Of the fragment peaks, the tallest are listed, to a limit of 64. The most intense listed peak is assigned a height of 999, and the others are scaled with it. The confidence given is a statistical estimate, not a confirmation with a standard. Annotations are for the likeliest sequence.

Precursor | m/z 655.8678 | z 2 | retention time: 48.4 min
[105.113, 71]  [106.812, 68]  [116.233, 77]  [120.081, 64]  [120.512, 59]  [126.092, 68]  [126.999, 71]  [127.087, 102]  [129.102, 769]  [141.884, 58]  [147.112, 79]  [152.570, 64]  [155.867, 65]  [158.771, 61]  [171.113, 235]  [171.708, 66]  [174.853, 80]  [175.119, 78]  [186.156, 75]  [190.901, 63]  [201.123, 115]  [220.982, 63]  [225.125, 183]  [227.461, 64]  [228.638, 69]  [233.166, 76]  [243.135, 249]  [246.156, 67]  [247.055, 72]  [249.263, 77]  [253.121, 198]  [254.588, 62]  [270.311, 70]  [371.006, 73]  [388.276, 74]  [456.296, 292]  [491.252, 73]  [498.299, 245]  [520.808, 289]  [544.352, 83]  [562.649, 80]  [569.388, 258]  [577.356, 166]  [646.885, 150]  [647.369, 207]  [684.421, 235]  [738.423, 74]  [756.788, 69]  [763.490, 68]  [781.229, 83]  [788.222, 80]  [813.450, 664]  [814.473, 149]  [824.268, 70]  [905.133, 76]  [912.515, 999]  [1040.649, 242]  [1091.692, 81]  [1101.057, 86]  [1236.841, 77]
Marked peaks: 175.119 = y1; 246.156 = y2; 456.296 = y4; 569.388 = y5; 813.450 = y7; 912.515 = y8; 520.808 = y9++; 577.356 = y10++; 498.299 = b4; 253.121 = b2-H2O; 243.135 = a2; 647.369 = prec-NH3++
Best hit: [Acetyl]-DLKVEDIPLAR [confident, 99%]
Explained intensity: 43% | Protein match: Apolipoprotein B-100 (APOB, P04114) | Position in protein: 2695-2705 | Precursor neutral mass: 1309.721 Da

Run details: Sample origin: Homo sapiens. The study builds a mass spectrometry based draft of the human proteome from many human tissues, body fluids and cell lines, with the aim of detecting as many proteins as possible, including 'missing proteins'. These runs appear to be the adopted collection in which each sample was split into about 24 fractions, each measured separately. Protease: trypsin. Method used for fragmentation: HCD.